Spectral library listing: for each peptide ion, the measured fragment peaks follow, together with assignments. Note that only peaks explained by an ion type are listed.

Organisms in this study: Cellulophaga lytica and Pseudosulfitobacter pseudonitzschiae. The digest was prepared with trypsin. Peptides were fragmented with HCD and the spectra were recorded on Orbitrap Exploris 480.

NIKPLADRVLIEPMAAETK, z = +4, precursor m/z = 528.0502
102.055	22	imm E
104.053	15	imm M
129.102	100	y1-H2O
130.086	15	y1-NH3
147.113	37	y1
200.140	33	a2
228.134	13	b2
248.161	23	y2
374.189	31	y7++
448.238	24	y4
504.308	16	b9++
519.284	61	y5
560.846	49	b10++
617.389	41	b11++
650.315	31	y6
681.911	56	b12++
747.370	33	y7
1007.592	44	b9
Confidence in the match: 99%

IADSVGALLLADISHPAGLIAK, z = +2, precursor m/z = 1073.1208
218.151	17	y2
228.135	13	internal VGA
300.155	14	b3
369.178	16	b4-H2O
387.186	15	b4
523.324	17	internal PAGLIA
596.306	21	b7-H2O
614.320	46	b7
669.432	91	y7
709.384	22	b8-H2O
727.397	50	b8
806.489	17	y8
822.469	18	b9-H2O
840.493	33	b9
893.520	40	y9
1006.607	25	y10
1064.594	13	p-NH3++
1121.630	53	y11
1192.669	100	y12
1305.754	92	y13
1418.845	68	y14
1531.937	26	y15
1532.929	28	y15 isotope
1659.987	28	y17
Confidence in the match: 99%